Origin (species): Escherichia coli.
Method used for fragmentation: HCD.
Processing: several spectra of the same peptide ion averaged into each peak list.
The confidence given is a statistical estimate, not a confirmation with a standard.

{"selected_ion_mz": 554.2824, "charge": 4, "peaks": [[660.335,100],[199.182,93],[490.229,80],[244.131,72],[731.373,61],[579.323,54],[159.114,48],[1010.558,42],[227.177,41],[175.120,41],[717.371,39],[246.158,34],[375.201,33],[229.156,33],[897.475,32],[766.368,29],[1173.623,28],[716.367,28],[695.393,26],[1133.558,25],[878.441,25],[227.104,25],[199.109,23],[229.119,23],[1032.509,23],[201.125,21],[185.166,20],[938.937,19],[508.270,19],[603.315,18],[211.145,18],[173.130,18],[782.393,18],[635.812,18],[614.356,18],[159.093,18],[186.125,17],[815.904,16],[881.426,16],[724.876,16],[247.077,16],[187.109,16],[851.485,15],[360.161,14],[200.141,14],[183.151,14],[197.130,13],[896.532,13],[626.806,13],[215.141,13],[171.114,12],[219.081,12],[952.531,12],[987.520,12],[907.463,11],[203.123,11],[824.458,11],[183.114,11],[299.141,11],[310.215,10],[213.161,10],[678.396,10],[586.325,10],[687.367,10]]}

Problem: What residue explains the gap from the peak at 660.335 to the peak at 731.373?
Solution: The interval measures 71.038 and matches alanine (A), residue mass 71.037.

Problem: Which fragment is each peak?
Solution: 175.120 y1 +R; 246.158 y2 +A; 375.201 y3 +E; 490.229 y4 +D; 603.315 y5 +I; 660.335 y6 +G; 731.373 y7 +A; 878.441 y8 +F; 187.109 b2 +SV; 244.131 b3 +G; 614.356 b6 +KLE; 897.475 b9 +PGE; 1010.558 b10 +L; 1173.623 b11 +Y; 159.114 a2; 171.114 int GI; 186.125 int GK; 199.109 int EP-CO; 201.125 int ID-CO; 227.104 int EP; 229.119 int ID

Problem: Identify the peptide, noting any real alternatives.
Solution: {"SVGKLEPGELYYFAGIDEAR": "99%"}

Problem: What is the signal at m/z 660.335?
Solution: For m/z 660.335, the assignment is y6: the last 6 residues (GIDEAR), charge 1+.